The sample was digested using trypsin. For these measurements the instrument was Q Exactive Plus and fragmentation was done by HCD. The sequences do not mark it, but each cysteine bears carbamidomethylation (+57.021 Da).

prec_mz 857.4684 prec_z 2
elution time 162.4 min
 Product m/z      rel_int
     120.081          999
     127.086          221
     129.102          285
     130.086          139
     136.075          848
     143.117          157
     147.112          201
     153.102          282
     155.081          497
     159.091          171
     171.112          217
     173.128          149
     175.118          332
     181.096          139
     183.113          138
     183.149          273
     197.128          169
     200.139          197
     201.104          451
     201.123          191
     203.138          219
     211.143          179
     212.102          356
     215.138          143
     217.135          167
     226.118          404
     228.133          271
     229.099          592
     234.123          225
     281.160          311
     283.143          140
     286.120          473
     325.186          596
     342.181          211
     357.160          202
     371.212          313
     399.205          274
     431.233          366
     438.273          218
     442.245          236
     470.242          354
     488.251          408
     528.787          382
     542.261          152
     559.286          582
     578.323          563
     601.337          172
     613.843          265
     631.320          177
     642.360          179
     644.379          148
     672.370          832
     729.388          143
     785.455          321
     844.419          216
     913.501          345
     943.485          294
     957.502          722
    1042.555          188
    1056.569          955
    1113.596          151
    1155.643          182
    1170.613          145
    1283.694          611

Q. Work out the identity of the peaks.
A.
y2	203.138
y4	431.233
y5	488.251
y6	559.286
y11	1042.555
y12	1113.596
b2	211.143
b3	325.186
b4	438.273
b5	601.337
b6	672.370
b7	785.455
b9	957.502
b10	1056.569
b11	1155.643
b13	1283.694
a2	183.149
a6	644.379
int AGP	226.118
int VAG	228.133
int GPM	286.120
int PML	342.181
int AGPM	357.160
int GPML	399.205
imm Y	136.075

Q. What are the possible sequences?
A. IPNIYAIGDVVAGPMLA (secure)

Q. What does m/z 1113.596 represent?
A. That's y12 at m/z 1113.596, in other words the last 12 residues (AIGDVVAGPMLA), charge 1+.

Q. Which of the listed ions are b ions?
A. b2, b3, b4, b5, b6, b7, b9, b10, b11 and b13.